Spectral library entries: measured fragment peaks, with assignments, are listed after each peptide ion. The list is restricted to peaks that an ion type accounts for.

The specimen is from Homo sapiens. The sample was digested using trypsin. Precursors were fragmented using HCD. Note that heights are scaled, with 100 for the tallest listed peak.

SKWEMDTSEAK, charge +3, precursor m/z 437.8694
129.103, 100 "y1-H2O"
130.087, 21 "y1-NH3"
147.114, 28 "y1"
159.092, 20 "immonium W"
216.136, 22 "b2"
218.151, 54 "y2"
329.183, 8 "y3-H2O"
347.193, 6 "y3"
402.214, 5 "b3"
434.225, 54 "y4"
513.243, 7 "b4-H2O"
531.261, 36 "b4"
535.276, 50 "y5"
632.293, 19 "y6-H2O"
650.302, 62 "y6"
781.350, 6 "y7"
Assignment confidence: very high

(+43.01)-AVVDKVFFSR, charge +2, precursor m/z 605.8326
84.081, 15 "immonium K-NH3"
115.050, 33 "b1"
120.081, 9 "immonium F"
158.092, 6 "y1-NH3"
175.119, 35 "y1"
186.124, 30 "a2"
214.118, 100 "b2"
215.103, 7 "internal VD"
244.129, 26 "internal DK"
313.185, 8 "b3"
409.212, 10 "y3"
499.274, 27 "y8++"
556.287, 59 "y4"
655.355, 61 "y5"
783.449, 53 "y6"
898.473, 83 "y7"
997.544, 46 "y8"
Assignment confidence: very high

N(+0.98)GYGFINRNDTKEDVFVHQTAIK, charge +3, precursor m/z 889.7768
120.081, 12 "immonium F"
129.102, 79 "y1-H2O"
130.086, 19 "y1-NH3"
136.076, 100 "immonium Y"
147.113, 41 "y1"
260.197, 22 "y2"
266.124, 25 "internal HQ"
308.124, 15 "a3"
331.234, 13 "y3"
336.120, 9 "b3"
365.146, 11 "a4"
393.141, 15 "b4"
432.280, 22 "y4"
438.210, 10 "internal HQTA"
512.214, 19 "a5"
540.210, 16 "b5"
543.314, 9 "y5-NH3"
560.340, 21 "y5"
697.398, 61 "y6"
755.849, 29 "b13++"
796.467, 39 "y7"
813.361, 30 "b14++"
862.897, 20 "b15++"
936.435, 9 "b16++"
943.537, 53 "y8"
1037.482, 27 "b9"
1042.606, 21 "y9"
1054.499, 21 "b18++"
1064.571, 11 "y18++"
1152.508, 57 "b10"
1157.629, 21 "y10"
1166.601, 18 "y20++"
1253.557, 19 "b11"
1286.678, 19 "y11"
1381.653, 11 "b12"
Assignment confidence: very high